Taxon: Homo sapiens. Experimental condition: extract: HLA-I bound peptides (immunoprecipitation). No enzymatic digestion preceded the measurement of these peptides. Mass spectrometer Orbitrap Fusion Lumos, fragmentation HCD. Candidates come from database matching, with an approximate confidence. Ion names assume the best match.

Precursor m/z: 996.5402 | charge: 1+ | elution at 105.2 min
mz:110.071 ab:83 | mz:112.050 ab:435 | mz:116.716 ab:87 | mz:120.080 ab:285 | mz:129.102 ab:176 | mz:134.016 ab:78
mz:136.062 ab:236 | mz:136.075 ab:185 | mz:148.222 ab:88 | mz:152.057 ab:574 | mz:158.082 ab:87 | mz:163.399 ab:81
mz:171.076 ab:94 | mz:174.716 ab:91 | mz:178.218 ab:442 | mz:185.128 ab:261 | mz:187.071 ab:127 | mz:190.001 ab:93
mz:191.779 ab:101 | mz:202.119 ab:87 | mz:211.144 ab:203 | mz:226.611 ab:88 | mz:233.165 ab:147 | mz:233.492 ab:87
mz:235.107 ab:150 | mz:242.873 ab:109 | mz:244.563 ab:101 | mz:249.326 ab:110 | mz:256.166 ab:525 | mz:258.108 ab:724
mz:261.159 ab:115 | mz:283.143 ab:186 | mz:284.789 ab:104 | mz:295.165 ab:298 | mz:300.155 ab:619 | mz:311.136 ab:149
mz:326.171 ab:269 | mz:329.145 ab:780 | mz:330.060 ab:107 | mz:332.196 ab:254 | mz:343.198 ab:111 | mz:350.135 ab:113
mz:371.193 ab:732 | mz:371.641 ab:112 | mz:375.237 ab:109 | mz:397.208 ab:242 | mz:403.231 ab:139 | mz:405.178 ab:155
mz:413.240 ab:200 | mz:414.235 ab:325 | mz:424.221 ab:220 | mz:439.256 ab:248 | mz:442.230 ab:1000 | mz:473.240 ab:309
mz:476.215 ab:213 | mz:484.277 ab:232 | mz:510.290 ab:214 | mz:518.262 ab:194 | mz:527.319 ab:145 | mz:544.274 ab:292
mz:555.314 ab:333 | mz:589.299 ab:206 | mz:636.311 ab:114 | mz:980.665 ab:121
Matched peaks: 295.165 is y(2) +YL, 185.128 is b(2) +AL, 300.155 is b(3) +D, 371.193 is b(4) +A, 442.230 is b(5) +A, 555.314 is b(6) +L, 424.221 is b(5)-H2O, 343.198 is a(4), 414.235 is a(5), 527.319 is a(6), 256.166 is internal AAL, 258.108 is internal DAA, 332.196 is internal ALF, 403.231 is internal AALF, 120.080 is immonium F, 136.075 is immonium Y
Best match: ALDAALFYL
Assignment confidence: confident, 99%
Bond coverage: 6 of 8 | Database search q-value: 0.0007 | Source protein: DmX-like protein 2 (DMXL2, Q8TDJ6) | Measured neutral mass: 995.533 Da | Order not shown by the fragments: A1-L2, Y8-L9